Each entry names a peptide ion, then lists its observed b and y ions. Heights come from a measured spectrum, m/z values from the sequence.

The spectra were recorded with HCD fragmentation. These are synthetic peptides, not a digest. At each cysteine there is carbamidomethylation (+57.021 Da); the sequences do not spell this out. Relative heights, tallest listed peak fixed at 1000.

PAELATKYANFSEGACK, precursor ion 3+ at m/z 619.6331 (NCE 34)
147.113, 340 <y(1)>; 169.097, 1000 <b(2)>; 298.140, 900 <b(3)>; 307.143, 760 <y(2)>; 378.181, 160 <y(3)>; 411.224, 280 <b(4)>; 435.202, 660 <y(4)>; 437.737, 40 <b(8)++>; 473.256, 60 <b(9)++>; 482.261, 190 <b(5)>
492.216, 20 <y(9)++>; 530.277, 30 <b(10)++>; 564.245, 310 <y(5)>; 583.309, 110 <b(6)>; 637.795, 160 <y(11)++>; 647.327, 10 <b(12)++>; 651.277, 730 <y(6)>; 688.319, 170 <y(12)++>; 711.404, 50 <b(7)>; 723.838, 160 <y(13)++>
740.359, 30 <b(14)++>; 780.380, 150 <y(14)++>; 798.345, 390 <y(7)>; 844.901, 130 <y(15)++>; 874.467, 40 <b(8)>; 880.420, 230 <y(16)++>; 912.388, 370 <y(8)>; 945.504, 60 <b(9)>; 983.425, 520 <y(9)>; 1059.547, 40 <b(10)>
1146.488, 550 <y(10)>; 1274.583, 110 <y(11)>; 1375.631, 90 <y(12)>; 1446.668, 40 <y(13)>

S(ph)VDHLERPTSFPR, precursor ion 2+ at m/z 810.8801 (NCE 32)
175.119, 80 <y(1)>; 272.172, 40 <y(2)>; 419.240, 10 <y(3)>; 430.741, 20 <y(7)++>; 506.272, 20 <y(4)>; 551.804, 40 <y(9)++>; 620.333, 1000 <y(10)++>; 677.847, 100 <y(11)++>; 704.373, 110 <y(6)>; 727.381, 280 <y(12)++>
860.474, 50 <y(7)>

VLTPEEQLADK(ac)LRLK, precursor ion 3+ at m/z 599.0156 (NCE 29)
147.113, 20 <y(1)>; 213.160, 280 <b(2)>; 260.197, 20 <y(2)>; 314.207, 90 <b(3)>; 350.247, 20 <y(5)++>; 416.298, 30 <y(3)>; 443.279, 20 <y(7)++>; 529.382, 30 <y(4)>; 563.851, 20 <y(9)++>; 628.372, 50 <y(10)++>
692.893, 100 <y(11)++>; 699.488, 40 <y(5)>; 741.420, 1000 <y(12)++>; 791.944, 910 <y(13)++>; 814.515, 60 <y(6)>; 848.486, 110 <y(14)++>; 885.552, 80 <y(7)>; 998.636, 30 <y(8)>; 1126.694, 20 <y(9)>; 1255.737, 20 <y(10)>

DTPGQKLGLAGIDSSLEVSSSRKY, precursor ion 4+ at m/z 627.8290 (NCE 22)
182.081, 65 <y(1)>; 217.082, 239 <b(2)>; 491.272, 43 <b(10)++>; 533.606, 43 <y(15)+++>; 621.820, 22 <y(11)++>; 628.002, 152 <y(18)+++>; 679.333, 130 <y(12)++>; 732.394, 87 <y(21)+++>; 735.875, 43 <y(13)++>; 764.386, 239 <y(14)++>
764.745, 1000 <y(22)+++>; 799.905, 109 <y(15)++>

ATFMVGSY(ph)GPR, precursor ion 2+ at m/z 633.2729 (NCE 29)
173.092, 40 <b(2)>; 175.119, 20 <y(1)>; 320.160, 160 <b(3)>; 329.193, 40 <y(3)>; 408.176, 40 <y(7)++>; 451.201, 90 <b(4)>; 473.696, 30 <y(8)++>; 547.230, 30 <y(9)++>; 550.269, 30 <b(5)>; 572.223, 40 <y(4)>
659.255, 110 <y(5)>; 716.276, 1000 <y(6)>; 815.345, 570 <y(7)>; 946.385, 240 <y(8)>; 1093.454, 70 <y(9)>

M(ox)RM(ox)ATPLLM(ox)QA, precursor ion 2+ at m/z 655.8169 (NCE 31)
218.114, 590 <y(2)>; 304.144, 40 <b(2)>; 312.136, 50 <b(5)++>; 360.662, 180 <b(6)++>; 365.149, 690 <y(3)>; 417.204, 300 <b(7)++>; 473.746, 560 <b(8)++>; 478.233, 160 <y(4)>; 522.216, 90 <b(4)>; 547.264, 240 <b(9)++>
623.264, 900 <b(5)>; 688.370, 410 <y(6)>; 833.401, 990 <b(7)>; 946.485, 1000 <b(8)>; 1093.520, 360 <b(9)>

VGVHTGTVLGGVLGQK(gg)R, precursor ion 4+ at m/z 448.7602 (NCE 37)
157.097, 20 <b(2)>; 175.119, 150 <y(1)>; 273.161, 40 <y(3)++>; 276.150, 20 <b(6)++>; 358.214, 110 <y(5)++>; 393.224, 60 <b(4)>; 407.748, 10 <y(6)++>; 417.257, 80 <y(2)>; 494.272, 50 <b(5)>; 545.315, 240 <y(3)>
551.294, 30 <b(6)>; 602.337, 1000 <y(4)>; 624.359, 50 <b(14)++>; 652.341, 220 <b(7)>; 688.388, 10 <b(15)++>; 715.421, 530 <y(5)>; 751.410, 160 <b(8)>; 814.489, 40 <y(6)>; 871.511, 50 <y(7)>; 928.532, 110 <y(8)>
978.537, 100 <b(11)>

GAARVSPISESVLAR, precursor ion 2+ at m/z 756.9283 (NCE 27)
175.119, 1000 <y(1)>; 246.156, 135 <y(2)>; 356.204, 615 <b(4)>; 359.240, 83 <y(3)>; 455.272, 146 <b(5)>; 528.278, 94 <b(11)++>; 542.305, 302 <b(6)>; 545.341, 750 <y(5)>; 577.812, 62 <b(12)++>; 657.380, 83 <y(12)++>
752.441, 115 <b(8)>; 761.415, 94 <y(7)>; 968.516, 625 <b(10)>; 971.552, 688 <y(9)>; 1055.548, 146 <b(11)>; 1058.584, 927 <y(10)>; 1154.616, 396 <b(12)>; 1157.652, 594 <y(11)>; 1267.700, 167 <b(13)>; 1338.738, 365 <b(14)>

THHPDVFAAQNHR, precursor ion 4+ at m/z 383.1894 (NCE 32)
156.593, 130 <y(2)++>; 175.119, 790 <y(1)>; 188.590, 60 <b(3)++>; 213.614, 50 <y(3)++>; 239.114, 850 <b(2)>; 277.643, 70 <y(4)++>; 294.630, 780 <b(5)++>; 312.178, 280 <y(2)>; 313.162, 360 <y(5)++>; 344.164, 270 <b(6)++>
348.680, 340 <y(6)++>; 353.177, 30 <y(9)+++>; 376.173, 1000 <b(3)>; 385.528, 40 <y(10)+++>; 417.698, 250 <b(7)++>; 422.215, 230 <y(7)++>; 426.221, 850 <y(3)>; 453.217, 150 <b(8)++>; 471.749, 30 <y(8)++>; 488.735, 10 <b(9)++>
529.262, 30 <y(9)++>; 554.279, 540 <y(4)>; 577.789, 20 <y(10)++>; 588.253, 240 <b(5)>; 625.316, 650 <y(5)>; 687.321, 340 <b(6)>; 696.354, 500 <y(6)>; 834.389, 110 <b(7)>; 843.422, 180 <y(7)>; 905.426, 50 <b(8)>
942.490, 20 <y(8)>; 1057.517, 10 <y(9)>

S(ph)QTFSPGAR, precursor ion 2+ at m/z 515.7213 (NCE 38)
175.119, 180 <y(1)>; 200.619, 80 <y(4)++>; 244.135, 20 <y(5)++>; 246.156, 20 <y(2)>; 296.064, 50 <b(2)>; 303.178, 100 <y(3)>; 397.112, 20 <b(3)>; 400.230, 1000 <y(4)>; 487.262, 970 <y(5)>; 634.331, 500 <y(6)>
735.378, 270 <y(7)>

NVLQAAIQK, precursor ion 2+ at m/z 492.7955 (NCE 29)
147.113, 130 <y(1)>; 214.119, 370 <b(2)>; 275.171, 120 <y(2)>; 327.203, 100 <b(3)>; 388.255, 50 <y(3)>; 459.293, 90 <y(4)>; 530.330, 280 <y(5)>; 658.388, 270 <y(6)>; 771.472, 1000 <y(7)>

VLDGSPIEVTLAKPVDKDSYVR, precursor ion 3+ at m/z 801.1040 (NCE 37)
175.119, 150 <y(1)>; 213.160, 240 <b(2)>; 274.187, 20 <y(2)>; 328.187, 70 <b(3)>; 437.251, 20 <y(3)>; 524.283, 480 <y(4)>; 539.780, 50 <y(9)++>; 603.828, 40 <y(10)++>; 639.310, 80 <y(5)>; 695.888, 20 <y(12)++>
746.412, 70 <y(13)++>; 767.405, 400 <y(6)>; 795.946, 40 <y(14)++>; 860.467, 90 <y(15)++>; 882.432, 80 <y(7)>; 917.009, 30 <y(16)++>; 965.536, 160 <y(17)++>; 981.500, 40 <y(8)>; 1009.052, 20 <y(18)++>; 1037.563, 40 <y(19)++>
1078.553, 1000 <y(9)>; 1095.076, 60 <y(20)++>; 1206.648, 260 <y(10)>; 1277.685, 290 <y(11)>; 1390.769, 160 <y(12)>; 1491.817, 180 <y(13)>; 1590.885, 70 <y(14)>; 1719.928, 50 <y(15)>

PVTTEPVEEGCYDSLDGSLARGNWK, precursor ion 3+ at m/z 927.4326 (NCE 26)
147.113, 20 <y(1)>; 197.128, 230 <b(2)>; 298.176, 180 <b(3)>; 333.192, 30 <y(2)>; 399.224, 50 <b(4)>; 494.770, 100 <y(9)++>; 504.257, 20 <y(4)>; 528.266, 250 <b(5)>; 552.283, 30 <y(10)++>; 652.341, 40 <y(12)++>
660.358, 20 <y(5)>; 709.855, 10 <y(13)++>; 724.388, 10 <b(7)>; 731.395, 20 <y(6)>; 791.386, 20 <y(14)++>; 844.479, 10 <y(7)>; 853.430, 10 <b(8)>; 899.912, 60 <y(16)++>; 931.511, 10 <y(8)>; 964.434, 60 <y(17)++>
982.473, 20 <b(9)>; 988.532, 140 <y(9)>; 1028.955, 80 <y(18)++>; 1078.489, 20 <y(19)++>; 1103.559, 60 <y(10)>; 1127.016, 1000 <y(20)++>; 1191.537, 120 <y(21)++>; 1216.643, 20 <y(11)>; 1242.061, 160 <y(22)++>; 1292.585, 420 <y(23)++>
1303.675, 70 <y(12)>; 1342.119, 30 <y(24)++>; 1418.702, 20 <y(13)>; 1581.766, 10 <y(14)>; 1798.818, 10 <y(16)>